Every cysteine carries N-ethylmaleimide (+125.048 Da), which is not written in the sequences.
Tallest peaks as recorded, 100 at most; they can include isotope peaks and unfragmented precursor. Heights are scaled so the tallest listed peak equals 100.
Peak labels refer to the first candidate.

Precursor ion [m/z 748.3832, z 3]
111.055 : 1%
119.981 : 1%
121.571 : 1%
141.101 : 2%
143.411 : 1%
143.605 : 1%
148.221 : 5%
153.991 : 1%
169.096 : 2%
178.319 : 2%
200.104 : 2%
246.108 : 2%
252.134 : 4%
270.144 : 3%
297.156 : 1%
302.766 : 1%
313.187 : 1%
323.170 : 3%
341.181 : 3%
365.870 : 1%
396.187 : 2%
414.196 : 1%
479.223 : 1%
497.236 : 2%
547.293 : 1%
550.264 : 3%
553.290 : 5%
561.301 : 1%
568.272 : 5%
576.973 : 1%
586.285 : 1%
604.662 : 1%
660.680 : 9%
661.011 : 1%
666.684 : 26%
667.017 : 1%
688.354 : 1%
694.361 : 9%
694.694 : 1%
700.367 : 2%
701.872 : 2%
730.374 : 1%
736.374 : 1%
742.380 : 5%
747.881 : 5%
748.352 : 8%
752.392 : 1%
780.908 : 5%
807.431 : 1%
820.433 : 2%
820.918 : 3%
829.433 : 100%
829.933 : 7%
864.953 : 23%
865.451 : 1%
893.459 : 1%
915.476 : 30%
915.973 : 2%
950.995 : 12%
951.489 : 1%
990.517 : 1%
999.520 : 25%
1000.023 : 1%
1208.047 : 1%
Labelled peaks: 141.101: int. PA-CO; 169.096: int. PA; 200.104: int. AGA; 246.108: b3; 252.134: int. TPA-H2O; 270.144: int. TPA; 341.181: int. PATA; 396.187: b5-H2O; 414.196: b5; 497.236: b6-H2O; 568.272: b7-H2O; 586.285: b7; 666.684: y22+++; 667.017: y22+++ iso1; 700.367: y23+++; 701.872: y15++; 742.380: parent-H2O+++; 752.392: y16++; 780.908: y17++; 820.433: y18-H2O++; 820.918: y18-NH3++; 829.433: y18++; 829.933: y18++ iso1; 864.953: y19++; 865.451: y19++ iso1; 915.476: y20++; 915.973: y20++ iso1; 950.995: y21++; 951.489: y21++ iso1; 990.517: y22-H2O++; 999.520: y22++; 1000.023: y22++ iso1
First choice: SGTPATAPGTSAGASRPTLAATSGR 0.90
Mods: none; Monoisotopic mass: 2242.1302 Da; Precursor error: -1.1 ppm; Explained intensity: 80%; Bond coverage: 9 of 24; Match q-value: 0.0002

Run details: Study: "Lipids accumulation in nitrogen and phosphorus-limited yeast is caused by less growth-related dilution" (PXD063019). Species in the dataset: Yarrowia lipolytica and Rhodotorula toruloides. Conditions of this sample: strain: IFO0880; material: cells; method: label-free data-dependent acquisition, Orbitrap Fusion Lumos. The digestion used trypsin. MS2 fragmentation method: HCD.